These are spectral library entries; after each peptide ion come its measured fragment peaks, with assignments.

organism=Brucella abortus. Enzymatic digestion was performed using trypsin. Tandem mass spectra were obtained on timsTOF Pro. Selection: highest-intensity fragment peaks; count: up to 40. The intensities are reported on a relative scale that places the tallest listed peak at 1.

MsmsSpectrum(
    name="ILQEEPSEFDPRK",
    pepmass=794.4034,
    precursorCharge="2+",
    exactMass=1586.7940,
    mzs=np.array([298.208,299.171,350.219,351.216,355.237,400.267,401.169,426.208,449.205,484.279,497.289,500.240,515.299,528.236,552.768,571.241,576.231,581.338,612.326,613.316,621.767,633.809,657.277,681.326,688.830,707.276,745.363,767.357,785.906,786.387,849.432,975.490,1104.522,1233.573,1239.594,1243.511,1376.647,1553.636,1587.798,1589.671]),
    intensities=np.array([0.02,0.04,0.04,0.03,0.04,0.12,0.02,0.02,0.03,0.03,0.03,0.04,0.04,0.02,0.02,0.02,0.06,0.03,0.03,0.09,0.02,0.02,0.02,0.04,0.16,0.02,0.02,0.03,0.02,0.02,0.03,0.16,0.04,0.07,0.05,0.03,0.31,0.06,1.00,0.15]),
    ann=["","","","","b(3)+","y(3)+","","","","b(4)+","y(4)-H2O+","","y(4)+","","y(9)++","","internal-PSEFD","","","b(5)+","","","","y(11)++","","","","","parent-NH3++","","","y(8)+","y(9)+","y(10)+","","","","","parent+",""]
)
Chance of being right: 99%

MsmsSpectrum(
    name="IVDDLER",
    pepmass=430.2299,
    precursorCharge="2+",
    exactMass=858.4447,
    mzs=np.array([234.067,251.112,301.188,353.183,365.180,367.224,400.218,417.239,419.254,422.249,446.273,478.231,515.247,518.304,587.363,588.204,603.378,603.394,621.305,632.339,638.274,647.297,647.319,650.316,657.305,667.330,711.341,721.374,727.434,732.423,745.539,746.365]),
    intensities=np.array([0.27,0.15,0.21,0.18,0.36,0.10,0.14,0.14,0.11,0.27,0.15,0.13,0.16,0.17,0.06,0.10,0.15,0.14,0.20,0.10,0.08,1.00,0.10,0.09,0.18,0.19,0.16,0.16,0.13,0.10,0.04,0.44]),
    ann=["","","","","y(6)-NH3++","","y(3)-NH3+","y(3)+","","","","","y(4)-NH3+","","","","","","","","","y(5)+","","","","b(6)-H2O+","","","","","","y(6)+"]
)
Chance of being right: 90%